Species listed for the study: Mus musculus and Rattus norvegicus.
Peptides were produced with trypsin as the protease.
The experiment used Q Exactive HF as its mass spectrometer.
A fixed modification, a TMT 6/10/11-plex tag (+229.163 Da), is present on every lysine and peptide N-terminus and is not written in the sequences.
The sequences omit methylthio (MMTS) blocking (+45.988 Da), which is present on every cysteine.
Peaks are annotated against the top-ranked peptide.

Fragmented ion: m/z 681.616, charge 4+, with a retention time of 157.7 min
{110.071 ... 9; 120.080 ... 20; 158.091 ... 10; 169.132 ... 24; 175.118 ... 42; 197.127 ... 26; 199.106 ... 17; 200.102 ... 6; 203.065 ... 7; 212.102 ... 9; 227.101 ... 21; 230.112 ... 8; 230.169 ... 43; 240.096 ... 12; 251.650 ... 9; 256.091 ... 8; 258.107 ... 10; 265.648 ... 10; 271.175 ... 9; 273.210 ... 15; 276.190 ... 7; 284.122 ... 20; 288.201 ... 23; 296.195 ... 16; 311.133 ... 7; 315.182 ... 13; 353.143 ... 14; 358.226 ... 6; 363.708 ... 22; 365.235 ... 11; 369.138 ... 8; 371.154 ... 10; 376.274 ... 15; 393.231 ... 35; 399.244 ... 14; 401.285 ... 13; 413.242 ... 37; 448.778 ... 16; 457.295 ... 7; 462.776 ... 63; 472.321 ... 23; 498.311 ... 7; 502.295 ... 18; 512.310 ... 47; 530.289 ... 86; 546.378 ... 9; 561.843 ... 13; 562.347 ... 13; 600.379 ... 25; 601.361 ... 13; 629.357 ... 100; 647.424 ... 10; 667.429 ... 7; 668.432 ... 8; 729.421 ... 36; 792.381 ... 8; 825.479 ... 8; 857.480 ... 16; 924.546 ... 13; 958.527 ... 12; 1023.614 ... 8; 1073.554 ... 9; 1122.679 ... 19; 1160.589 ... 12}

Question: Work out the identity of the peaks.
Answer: {"175.12": "y(1) +R", "288.20": "y(2) +L", "401.29": "y(3) +I", "472.32": "y(4) +A", "600.38": "y(5) +Q", "729.42": "y(6) +E", "857.48": "y(7) +Q", "958.53": "y(8) +T", "1073.55": "y(9) +D", "1160.59": "y(10) +S", "393.23": "b(1) +Y", "530.29": "b(2) +H", "265.65": "b(2)++", "629.36": "b(3) +V", "315.18": "b(3)++", "363.71": "b(4)++ +P", "825.48": "b(5) +V", "413.24": "b(5)++", "924.55": "b(6) +V", "462.78": "b(6)++", "1023.61": "b(7) +V", "512.31": "b(7)++", "1122.68": "b(8) +V", "561.84": "b(8)++", "158.09": "y(1)-NH3", "271.18": "y(2)-NH3", "792.38": "y(15)-H2O++", "365.24": "a(1)", "502.30": "a(2)", "601.36": "a(3)", "169.13": "internal VP-CO", "197.13": "internal VP", "199.11": "internal PE-CO", "200.10": "internal QA", "203.07": "internal SD", "212.10": "internal TQ-H2O", "227.10": "internal PE", "230.11": "internal TQ", "240.10": "internal QE-H2O", "258.11": "internal QE", "284.12": "internal PEG", "296.20": "internal VPV", "371.15": "internal PEGS", "110.07": "Imm-H", "230.17": "whole tag", "562.35": "b(8)++ iso1"}

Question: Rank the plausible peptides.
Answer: YHVPVVVVPEGSASDTQEQAILR (99%)

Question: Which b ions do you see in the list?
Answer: b1, b2, b3, b4, b5, b6, b7 and b8.

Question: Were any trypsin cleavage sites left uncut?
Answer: Zero missed sites.

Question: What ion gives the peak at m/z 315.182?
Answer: m/z 315.182 corresponds to b(3)++, i.e. the first 3 residues (YHV), charge 2+.